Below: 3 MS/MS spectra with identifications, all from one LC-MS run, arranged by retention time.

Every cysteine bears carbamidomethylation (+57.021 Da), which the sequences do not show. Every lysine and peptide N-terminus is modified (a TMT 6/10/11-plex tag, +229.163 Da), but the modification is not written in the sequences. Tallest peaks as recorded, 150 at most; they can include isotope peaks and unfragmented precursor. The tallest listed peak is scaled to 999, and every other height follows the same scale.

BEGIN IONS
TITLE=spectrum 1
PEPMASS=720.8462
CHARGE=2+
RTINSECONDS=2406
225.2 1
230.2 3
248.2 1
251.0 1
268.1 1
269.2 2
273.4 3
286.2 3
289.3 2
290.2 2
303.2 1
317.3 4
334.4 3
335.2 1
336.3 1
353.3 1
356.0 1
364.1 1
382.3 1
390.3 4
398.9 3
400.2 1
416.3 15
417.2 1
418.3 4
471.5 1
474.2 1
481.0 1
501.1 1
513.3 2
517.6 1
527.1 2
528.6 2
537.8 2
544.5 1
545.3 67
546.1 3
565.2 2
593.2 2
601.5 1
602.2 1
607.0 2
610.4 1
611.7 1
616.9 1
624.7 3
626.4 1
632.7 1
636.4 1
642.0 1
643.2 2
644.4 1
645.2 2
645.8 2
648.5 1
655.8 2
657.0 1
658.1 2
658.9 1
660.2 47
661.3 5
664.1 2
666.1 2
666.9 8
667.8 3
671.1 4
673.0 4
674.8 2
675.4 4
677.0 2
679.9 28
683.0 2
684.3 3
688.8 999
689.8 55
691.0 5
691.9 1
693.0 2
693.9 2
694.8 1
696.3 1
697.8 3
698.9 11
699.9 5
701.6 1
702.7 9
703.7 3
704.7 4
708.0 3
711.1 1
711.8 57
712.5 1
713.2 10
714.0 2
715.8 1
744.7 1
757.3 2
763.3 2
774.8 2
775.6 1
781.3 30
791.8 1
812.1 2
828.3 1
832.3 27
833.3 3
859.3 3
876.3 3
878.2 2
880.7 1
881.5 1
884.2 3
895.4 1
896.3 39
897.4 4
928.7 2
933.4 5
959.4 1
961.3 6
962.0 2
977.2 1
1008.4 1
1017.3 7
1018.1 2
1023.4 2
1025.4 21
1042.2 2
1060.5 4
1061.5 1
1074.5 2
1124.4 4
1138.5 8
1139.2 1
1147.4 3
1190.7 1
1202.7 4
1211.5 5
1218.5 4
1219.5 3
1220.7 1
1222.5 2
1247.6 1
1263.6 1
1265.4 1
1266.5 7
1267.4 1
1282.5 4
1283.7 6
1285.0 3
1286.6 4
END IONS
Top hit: STM(ox)TDDEIQR (0.90)
Interpreted peaks: 545.3 y4; 546.1 y4 isotope; 660.2 y5; 661.3 y5 isotope; 711.8 precursor-H2O++; 781.3 b5; 896.3 b6; 897.4 b6 isotope; 1025.4 b7

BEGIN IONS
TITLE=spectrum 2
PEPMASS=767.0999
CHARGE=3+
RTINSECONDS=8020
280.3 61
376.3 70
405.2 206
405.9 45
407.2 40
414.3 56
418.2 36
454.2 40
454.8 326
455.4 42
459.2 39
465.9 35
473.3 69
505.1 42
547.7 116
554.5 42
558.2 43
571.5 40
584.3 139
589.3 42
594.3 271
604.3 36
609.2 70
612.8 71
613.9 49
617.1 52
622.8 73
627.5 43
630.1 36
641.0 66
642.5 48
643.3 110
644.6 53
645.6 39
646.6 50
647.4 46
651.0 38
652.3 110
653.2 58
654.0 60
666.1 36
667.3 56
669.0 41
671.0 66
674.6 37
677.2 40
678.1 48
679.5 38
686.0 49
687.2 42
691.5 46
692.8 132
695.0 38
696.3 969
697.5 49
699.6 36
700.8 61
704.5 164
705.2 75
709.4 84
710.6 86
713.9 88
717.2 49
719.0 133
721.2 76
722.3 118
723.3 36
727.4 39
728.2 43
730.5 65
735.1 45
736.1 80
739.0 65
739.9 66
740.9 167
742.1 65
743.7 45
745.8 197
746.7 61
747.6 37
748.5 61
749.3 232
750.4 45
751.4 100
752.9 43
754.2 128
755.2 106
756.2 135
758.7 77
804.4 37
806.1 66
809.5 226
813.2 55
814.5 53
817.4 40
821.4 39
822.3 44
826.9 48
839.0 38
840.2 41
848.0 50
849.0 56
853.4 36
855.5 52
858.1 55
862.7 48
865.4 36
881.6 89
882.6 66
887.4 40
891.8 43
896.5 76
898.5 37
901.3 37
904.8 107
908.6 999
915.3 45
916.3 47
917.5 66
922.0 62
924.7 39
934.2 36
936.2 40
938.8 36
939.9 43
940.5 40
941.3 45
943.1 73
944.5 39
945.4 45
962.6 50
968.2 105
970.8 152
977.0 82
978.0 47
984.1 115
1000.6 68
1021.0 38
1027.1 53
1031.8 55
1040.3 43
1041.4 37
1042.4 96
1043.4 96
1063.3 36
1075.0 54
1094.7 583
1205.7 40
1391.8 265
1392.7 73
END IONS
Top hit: AIVAPGAVPSLPDLSYTATAR (0.90)
Interpreted peaks: 414.3 b2; 454.8 b8++; 547.7 y10++; 584.3 b4; 652.3 b12++; 696.3 y13++; 709.4 b13++; 710.6 a6; 745.8 y14++; 751.4 y7-H2O; 809.5 b7 or b15++; 908.6 b8; 968.2 b18-H2O++; 977.0 b18++; 1094.7 y10; 1205.7 b11; 1391.8 y13; 1392.7 y13 isotope

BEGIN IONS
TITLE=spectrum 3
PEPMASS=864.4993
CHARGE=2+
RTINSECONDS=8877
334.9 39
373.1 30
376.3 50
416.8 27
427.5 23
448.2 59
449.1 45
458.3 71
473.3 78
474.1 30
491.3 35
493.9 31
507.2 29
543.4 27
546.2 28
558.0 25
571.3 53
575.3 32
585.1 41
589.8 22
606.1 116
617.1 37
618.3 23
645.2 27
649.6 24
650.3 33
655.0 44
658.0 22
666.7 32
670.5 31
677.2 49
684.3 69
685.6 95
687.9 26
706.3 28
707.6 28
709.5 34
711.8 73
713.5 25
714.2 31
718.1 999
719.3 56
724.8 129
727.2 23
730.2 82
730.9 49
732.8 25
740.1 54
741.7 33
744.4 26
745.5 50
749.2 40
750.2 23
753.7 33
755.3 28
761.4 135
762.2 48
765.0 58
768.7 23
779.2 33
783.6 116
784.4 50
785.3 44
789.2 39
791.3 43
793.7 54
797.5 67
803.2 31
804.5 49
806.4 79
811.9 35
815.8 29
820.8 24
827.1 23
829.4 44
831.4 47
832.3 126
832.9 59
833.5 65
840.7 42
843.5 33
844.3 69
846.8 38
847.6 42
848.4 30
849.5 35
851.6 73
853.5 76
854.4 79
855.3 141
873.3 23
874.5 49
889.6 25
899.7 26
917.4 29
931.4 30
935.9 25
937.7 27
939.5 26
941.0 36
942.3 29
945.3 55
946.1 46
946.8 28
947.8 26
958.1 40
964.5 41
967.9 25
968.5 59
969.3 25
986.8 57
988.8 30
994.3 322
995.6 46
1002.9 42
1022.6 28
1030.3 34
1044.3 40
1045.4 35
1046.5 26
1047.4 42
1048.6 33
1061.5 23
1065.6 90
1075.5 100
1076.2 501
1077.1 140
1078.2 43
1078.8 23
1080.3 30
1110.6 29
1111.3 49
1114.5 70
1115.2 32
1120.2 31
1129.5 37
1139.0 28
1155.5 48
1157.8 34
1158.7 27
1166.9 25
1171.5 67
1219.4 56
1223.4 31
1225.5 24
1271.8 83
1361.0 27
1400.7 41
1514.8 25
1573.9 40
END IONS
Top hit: VELIVAIPTDWSR (0.90)
Interpreted peaks: 448.2 y3; 458.3 b2; 543.4 a3; 761.4 y6; 762.2 y6 isotope; 783.6 b5; 784.4 b5 isotope; 855.3 precursor-H2O++; 874.5 y7

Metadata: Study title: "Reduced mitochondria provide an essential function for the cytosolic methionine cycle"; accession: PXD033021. The sample was sourced from Paratrimastix pyriformis. Enzyme used for proteolysis: trypsin. Peptides were fragmented with CID and the spectra were recorded on Orbitrap Fusion. The fragment scans are low resolution (about ±0.5 m/z).